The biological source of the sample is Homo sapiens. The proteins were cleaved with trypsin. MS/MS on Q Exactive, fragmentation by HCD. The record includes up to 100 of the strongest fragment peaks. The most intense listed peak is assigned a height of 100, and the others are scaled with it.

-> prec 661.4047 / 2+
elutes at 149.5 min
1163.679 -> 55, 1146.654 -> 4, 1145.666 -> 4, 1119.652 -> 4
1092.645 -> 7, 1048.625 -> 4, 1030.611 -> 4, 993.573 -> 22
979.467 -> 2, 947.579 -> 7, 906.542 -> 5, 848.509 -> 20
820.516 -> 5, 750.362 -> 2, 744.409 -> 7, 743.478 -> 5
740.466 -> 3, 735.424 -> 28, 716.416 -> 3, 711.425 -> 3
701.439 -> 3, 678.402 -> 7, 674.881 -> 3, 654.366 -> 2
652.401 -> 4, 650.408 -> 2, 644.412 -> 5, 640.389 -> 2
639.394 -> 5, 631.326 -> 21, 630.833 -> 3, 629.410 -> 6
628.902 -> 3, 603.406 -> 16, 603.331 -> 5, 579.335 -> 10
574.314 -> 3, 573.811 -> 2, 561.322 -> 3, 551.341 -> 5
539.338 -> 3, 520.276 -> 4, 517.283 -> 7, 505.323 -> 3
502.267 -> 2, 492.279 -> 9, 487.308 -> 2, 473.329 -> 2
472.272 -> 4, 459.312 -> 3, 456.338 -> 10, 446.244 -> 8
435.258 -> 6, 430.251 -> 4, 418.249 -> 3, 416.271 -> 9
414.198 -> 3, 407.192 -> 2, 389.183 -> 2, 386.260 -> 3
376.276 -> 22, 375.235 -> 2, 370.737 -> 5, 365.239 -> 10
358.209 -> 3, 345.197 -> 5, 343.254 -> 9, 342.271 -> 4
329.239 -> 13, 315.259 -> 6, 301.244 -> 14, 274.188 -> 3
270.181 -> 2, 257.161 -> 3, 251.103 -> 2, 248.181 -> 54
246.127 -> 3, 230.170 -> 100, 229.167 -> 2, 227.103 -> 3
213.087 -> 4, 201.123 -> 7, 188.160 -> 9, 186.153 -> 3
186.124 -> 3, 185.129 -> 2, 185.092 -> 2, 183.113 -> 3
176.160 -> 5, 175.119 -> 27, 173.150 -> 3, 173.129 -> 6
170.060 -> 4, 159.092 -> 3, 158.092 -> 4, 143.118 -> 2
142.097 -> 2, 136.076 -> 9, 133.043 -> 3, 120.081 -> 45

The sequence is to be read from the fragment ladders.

Taking the precursor at m/z 661.4047 with its charge of 2+, we get a neutral mass of 1320.795 Da.

y series from the C-terminal end, starting value H2O + H+ (19.018):
y1 175.119: +156.101 = R
y2 274.188: +99.069 = V
y3 375.235: +101.047 = T
y(n) 644.412: +269.177 = perhaps L/I + R (order unknown)
y(n) 743.478: +99.066 = V
y(n) 906.542: +163.064 = Y
y(n) 993.573: +87.031 = S
MH+ minus the last y ion: 328.23 = V with the terminal +229.16

b series, reading in from the N-terminus, initial value a proton (1.007):
b1 329.239: +328.232 = V with the terminal +229.16
b2 416.271: +87.032 = S
b3 579.335: +163.064 = Y
b4 678.402: +99.067 = V
b5 735.424: +57.022 = G
b6 848.509: +113.085 = L/I
b7 947.579: +99.070 = V
b8 1048.625: +101.046 = T
What is left from the last b ion to MH+ less water: 255.17 = perhaps R + V (order unknown)

matched_peptide = [+229.1629]-VSYVGLVTVR; calculated_mass = 1320.797 Da. Telling L from I takes more than these masses.

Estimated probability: 0.99
Annotated peaks: immonium Y at 136.076, y1-NH3 at 158.092, y1 at 175.119, tag ion at 230.170, y2-NH3 at 257.161, internal-VGL at 270.181, y2 at 274.188, a1 at 301.244, b1 at 329.239, y3-NH3 at 358.209, y3 at 375.235, internal-SYVG at 407.192, b2 at 416.271, a3 at 551.341, b3-H2O at 561.322, b3 at 579.335, y6 at 644.412, a4 at 650.408, p-H2O++ at 652.401, b4 at 678.402, b5 at 735.424, y7 at 743.478, a6 at 820.516, b6 at 848.509, y8 at 906.542, b7 at 947.579, y9 at 993.573, b8-H2O at 1030.611, b8 at 1048.625